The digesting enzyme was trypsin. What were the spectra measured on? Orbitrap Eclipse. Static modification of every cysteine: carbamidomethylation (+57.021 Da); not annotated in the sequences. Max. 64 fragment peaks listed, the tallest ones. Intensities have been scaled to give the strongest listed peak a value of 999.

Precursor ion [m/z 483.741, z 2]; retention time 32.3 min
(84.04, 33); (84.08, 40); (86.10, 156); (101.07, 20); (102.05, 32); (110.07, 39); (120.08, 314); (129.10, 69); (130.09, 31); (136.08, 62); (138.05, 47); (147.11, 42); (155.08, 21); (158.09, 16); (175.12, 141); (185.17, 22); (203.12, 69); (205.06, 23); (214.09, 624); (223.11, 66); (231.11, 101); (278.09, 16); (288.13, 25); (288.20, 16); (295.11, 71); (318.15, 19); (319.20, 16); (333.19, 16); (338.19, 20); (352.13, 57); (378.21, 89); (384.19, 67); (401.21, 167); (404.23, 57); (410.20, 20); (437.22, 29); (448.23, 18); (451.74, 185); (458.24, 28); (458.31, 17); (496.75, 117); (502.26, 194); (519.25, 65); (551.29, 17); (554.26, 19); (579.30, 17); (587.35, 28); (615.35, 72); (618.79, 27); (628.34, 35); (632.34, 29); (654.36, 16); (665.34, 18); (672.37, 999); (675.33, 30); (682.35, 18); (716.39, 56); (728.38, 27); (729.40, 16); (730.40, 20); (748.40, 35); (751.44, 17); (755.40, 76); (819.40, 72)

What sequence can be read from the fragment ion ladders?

The precursor is at m/z 483.741, its charge is 2+, and its neutral mass is 965.467 Da.

y series | from C-terminus | start H2O + H+ (19.018):
y1 175.12: +156.10 = R
y3 401.21: +226.09 = a mass that would fit E + P
y4 502.26: +101.05 = T
y5 615.35: +113.09 = L/I
y6 672.37: +57.02 = G
y7 819.40: +147.03 = M(+15.99)
Remainder from the last y ion to MH+: 147.07 = F

b ladder (N-terminus first), start = proton (1.007):
b2 295.11: +294.10 = a mass that would fit F + M(+15.99), or M + Y
b3 352.13: +57.02 = G

These singly charged ions give only part of the sequence: FM(+15.99)GLT[226.09]R. Any L could be I.

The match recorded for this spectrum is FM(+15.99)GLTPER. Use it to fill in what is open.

PE weighs 226.095, for the gap of 226.09.
Its calculated mass is 965.464 Da, and the precursor gives 965.467.

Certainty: 0.99
Assigned peaks: 84.04 = imm. E-H2O | 86.10 = imm. L/I | 102.05 = imm. E | 120.08 = imm. F | 158.09 = y_1-NH3 | 175.12 = y_1 | 205.06 = int M(+15.99)G | 231.11 = b_2-CH4SO | 288.13 = b_3-CH4SO | 295.11 = b_2 | 318.15 = int M(+15.99)GL | 352.13 = b_3 | 378.21 = y_7-CH4SO^2 | 384.19 = y_3-NH3 | 401.21 = y_3 | 410.20 = y_7^2 | 451.74 = p-CH4SO^2 | 502.26 = y_4 | 615.35 = y_5 | 654.36 = y_6-H2O | 672.37 = y_6 | 755.40 = y_7-CH4SO | 819.40 = y_7